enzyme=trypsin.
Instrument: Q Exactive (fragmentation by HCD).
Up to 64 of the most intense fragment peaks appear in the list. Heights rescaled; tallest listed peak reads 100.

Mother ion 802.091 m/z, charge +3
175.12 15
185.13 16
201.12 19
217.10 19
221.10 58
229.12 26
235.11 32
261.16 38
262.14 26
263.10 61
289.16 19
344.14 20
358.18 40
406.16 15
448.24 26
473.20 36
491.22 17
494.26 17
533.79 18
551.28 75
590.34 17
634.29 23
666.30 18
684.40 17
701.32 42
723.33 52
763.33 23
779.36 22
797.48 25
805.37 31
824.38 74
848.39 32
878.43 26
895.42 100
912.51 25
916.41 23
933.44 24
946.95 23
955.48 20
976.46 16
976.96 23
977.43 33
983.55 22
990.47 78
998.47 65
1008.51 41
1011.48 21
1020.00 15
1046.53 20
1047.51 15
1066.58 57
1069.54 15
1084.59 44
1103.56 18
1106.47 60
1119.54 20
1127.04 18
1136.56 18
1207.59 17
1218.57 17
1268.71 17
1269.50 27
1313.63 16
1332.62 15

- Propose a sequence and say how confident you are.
  KEALELLDATLAQLATGDGPSYK, 0.99

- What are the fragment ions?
  494.26 y4; 551.28 y5; 723.33 y7; 824.38 y8; 895.42 y9; 1008.51 y10; 1136.56 y11; 1207.59 y12; 684.40 b6; 797.48 b7; 912.51 b8; 983.55 b9; 1084.59 b10; 1268.71 b12; 1119.54 y11-NH3; 448.24 b8-NH3++; 1066.58 b10-H2O; 533.79 b10-H2O++; 590.34 b11-H2O++; 185.13 int. AL; 201.12 int. LD-CO; 229.12 int. LD